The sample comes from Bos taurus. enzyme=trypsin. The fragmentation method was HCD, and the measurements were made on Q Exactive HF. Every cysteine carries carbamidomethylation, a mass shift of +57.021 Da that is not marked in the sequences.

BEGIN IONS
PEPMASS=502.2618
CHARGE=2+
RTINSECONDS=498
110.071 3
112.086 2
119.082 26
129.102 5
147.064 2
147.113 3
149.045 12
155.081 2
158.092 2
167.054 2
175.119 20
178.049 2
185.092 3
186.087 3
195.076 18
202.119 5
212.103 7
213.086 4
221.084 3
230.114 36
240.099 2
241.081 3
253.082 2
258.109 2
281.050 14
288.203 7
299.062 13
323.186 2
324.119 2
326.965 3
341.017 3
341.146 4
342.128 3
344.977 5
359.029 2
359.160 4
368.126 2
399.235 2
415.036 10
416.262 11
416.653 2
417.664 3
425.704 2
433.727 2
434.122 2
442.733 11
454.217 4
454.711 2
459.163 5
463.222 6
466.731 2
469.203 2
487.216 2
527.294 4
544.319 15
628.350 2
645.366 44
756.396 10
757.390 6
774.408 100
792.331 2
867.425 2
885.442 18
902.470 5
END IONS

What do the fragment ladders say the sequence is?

The neutral mass of the precursor (m/z 502.2618, 2+) is 1002.509 Da.

The y series is read from the C-terminus and starts from water plus a proton (19.018):
y1 175.119: +156.101 = R
y2 288.203: +113.084 = L/I
y3 416.262: +128.059 = Q
y4 544.319: +128.057 = Q
y5 645.366: +101.047 = T
y6 774.408: +129.042 = E
y7 902.470: +128.062 = Q
MH+ minus the last y ion: 101.05 = T

The b-ion series, read from the N-terminus, with a start of 1.007 (one proton):
b2 230.114: +229.107 = a gap consistent with Q + T
b3 359.160: +129.046 = E

We match the spectrum to TQETQQIR, calculated mass 1002.509 Da. The ladders do not distinguish L from I.

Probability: 99%
Assigned peaks:
ion	m/z
imm(R-NH3)	112.086
y(1)-NH3	158.092
y(1)	175.119
a(2)	202.119
b(2)-H2O	212.103
b(2)-NH3	213.086
b(2)	230.114
internal QE-H2O	240.099
internal QE	258.109
y(2)	288.203
y(5)++	323.186
b(3)-H2O	341.146
b(3)-NH3	342.128
b(3)	359.160
y(3)-NH3	399.235
y(3)	416.262
y(7)-H2O++	442.733
internal QETQ	487.216
y(4)-NH3	527.294
y(4)	544.319
y(5)	645.366
y(6)-H2O	756.396
y(6)-NH3	757.390
y(6)	774.408
y(7)-NH3	885.442
y(7)	902.470